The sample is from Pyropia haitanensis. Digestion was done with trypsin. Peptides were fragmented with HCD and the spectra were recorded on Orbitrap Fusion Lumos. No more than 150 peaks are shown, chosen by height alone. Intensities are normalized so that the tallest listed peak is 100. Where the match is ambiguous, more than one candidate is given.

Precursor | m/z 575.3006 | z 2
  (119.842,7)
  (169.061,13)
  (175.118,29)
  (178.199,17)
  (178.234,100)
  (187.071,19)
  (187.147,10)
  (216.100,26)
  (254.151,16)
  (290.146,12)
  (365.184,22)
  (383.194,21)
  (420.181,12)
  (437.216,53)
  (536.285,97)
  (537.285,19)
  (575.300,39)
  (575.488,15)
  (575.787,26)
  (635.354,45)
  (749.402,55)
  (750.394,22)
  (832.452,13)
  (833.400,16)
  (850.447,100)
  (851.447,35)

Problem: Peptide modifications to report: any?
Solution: Negative.

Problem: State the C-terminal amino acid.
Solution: Arginine, symbol R.

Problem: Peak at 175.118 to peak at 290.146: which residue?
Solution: For a gap of 115.028, the match is aspartate (D), with residue mass 115.027.

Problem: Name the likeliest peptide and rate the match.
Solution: EGITNVVFDR
ID confidence: 0.99
Alternative assignments: n/a

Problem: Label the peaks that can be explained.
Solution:
169.061	b2-H2O
175.118	y1
187.071	b2
216.100	internal-TN
290.146	y2
383.194	b4-H2O
437.216	y3
536.285	y4
537.285	y4 isotope
575.300	prec++
635.354	y5
749.402	y6
850.447	y7
851.447	y7 isotope

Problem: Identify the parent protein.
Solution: Large ribosomal subunit protein uL18c (rpl18, M9PRS6), residues 88 to 97.

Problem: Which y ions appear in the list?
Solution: y1, y2, y3, y4, y5, y6 and y7.

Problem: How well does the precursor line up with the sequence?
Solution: Using the theoretical m/z of 575.2986, one obtains an error of +3.5 ppm.